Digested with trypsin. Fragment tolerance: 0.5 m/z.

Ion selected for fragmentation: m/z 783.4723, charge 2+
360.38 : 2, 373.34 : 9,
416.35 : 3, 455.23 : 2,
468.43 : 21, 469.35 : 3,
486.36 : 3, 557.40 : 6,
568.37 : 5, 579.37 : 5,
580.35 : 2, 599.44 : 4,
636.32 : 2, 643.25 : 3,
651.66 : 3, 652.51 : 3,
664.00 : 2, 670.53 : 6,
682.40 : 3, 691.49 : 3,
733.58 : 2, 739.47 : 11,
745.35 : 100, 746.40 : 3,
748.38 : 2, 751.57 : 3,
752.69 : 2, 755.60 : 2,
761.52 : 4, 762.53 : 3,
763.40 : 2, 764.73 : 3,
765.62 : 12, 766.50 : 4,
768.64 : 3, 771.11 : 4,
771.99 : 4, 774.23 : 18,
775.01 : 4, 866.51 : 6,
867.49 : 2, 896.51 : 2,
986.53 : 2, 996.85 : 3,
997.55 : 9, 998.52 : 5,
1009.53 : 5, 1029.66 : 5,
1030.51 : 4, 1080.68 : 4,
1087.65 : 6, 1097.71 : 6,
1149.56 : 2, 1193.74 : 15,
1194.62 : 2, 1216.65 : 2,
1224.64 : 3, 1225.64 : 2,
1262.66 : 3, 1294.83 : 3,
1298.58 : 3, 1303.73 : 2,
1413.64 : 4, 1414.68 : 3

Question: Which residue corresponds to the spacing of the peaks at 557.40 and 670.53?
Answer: Here the gap is 113.13, a match for leucine or isoleucine (L/I) with its residue mass of 113.08.

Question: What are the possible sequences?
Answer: LAQGVTNVLLAITPR (0.99)

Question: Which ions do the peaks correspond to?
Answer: 373.34 y3, 486.36 y4, 557.40 y5, 670.53 y6, 1097.71 y10, 691.49 y13^2, 896.51 b9, 1009.53 b10, 1193.74 b12, 1294.83 b13, 468.43 y4-18, 652.51 y6-18, 765.62 y7-18, 774.23 precursor-18^2, 1194.62 b12+i

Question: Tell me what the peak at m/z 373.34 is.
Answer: Ion: y3. m/z: 373.34. Corresponds to the last 3 residues (TPR), charge 1+.

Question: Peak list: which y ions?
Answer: y3, y4, y5, y6, y10 and y13.